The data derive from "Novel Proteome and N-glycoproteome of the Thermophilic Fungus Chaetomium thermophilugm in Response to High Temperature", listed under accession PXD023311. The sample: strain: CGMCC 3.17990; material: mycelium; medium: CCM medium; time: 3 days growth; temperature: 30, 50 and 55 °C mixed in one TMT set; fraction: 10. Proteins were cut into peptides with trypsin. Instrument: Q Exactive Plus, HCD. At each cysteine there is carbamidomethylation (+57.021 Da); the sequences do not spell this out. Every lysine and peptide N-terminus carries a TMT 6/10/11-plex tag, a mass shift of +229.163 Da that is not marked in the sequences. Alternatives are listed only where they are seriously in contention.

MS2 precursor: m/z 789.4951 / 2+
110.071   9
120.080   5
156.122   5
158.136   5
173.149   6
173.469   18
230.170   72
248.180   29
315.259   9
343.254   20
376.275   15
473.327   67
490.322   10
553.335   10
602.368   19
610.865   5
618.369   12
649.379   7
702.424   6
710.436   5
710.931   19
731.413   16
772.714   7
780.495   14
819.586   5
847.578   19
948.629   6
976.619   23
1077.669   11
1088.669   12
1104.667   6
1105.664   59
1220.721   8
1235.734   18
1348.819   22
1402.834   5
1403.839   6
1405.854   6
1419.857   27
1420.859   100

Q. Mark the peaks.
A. 376.275 -> y1; 473.327 -> y2; 602.368 -> y3; 731.413 -> y4; 1088.669 -> y5; 1235.734 -> y6; 618.369 -> y6(2+); 343.254 -> b1; 490.322 -> b2; 847.578 -> b3; 976.619 -> b4; 1105.664 -> b5; 553.335 -> b5(2+); 315.259 -> a1; 819.586 -> a3; 948.629 -> a4; 1077.669 -> a5; 780.495 -> prec-18(2+); 120.080 -> Imm-F; 230.170 -> intact tag

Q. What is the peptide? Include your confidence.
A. LFKEEPK (0.99)

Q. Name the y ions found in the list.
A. y1, y2, y3, y4, y5 and y6.

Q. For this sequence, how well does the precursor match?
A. Calculation gives m/z 789.4971, hence an error of -2.6 ppm.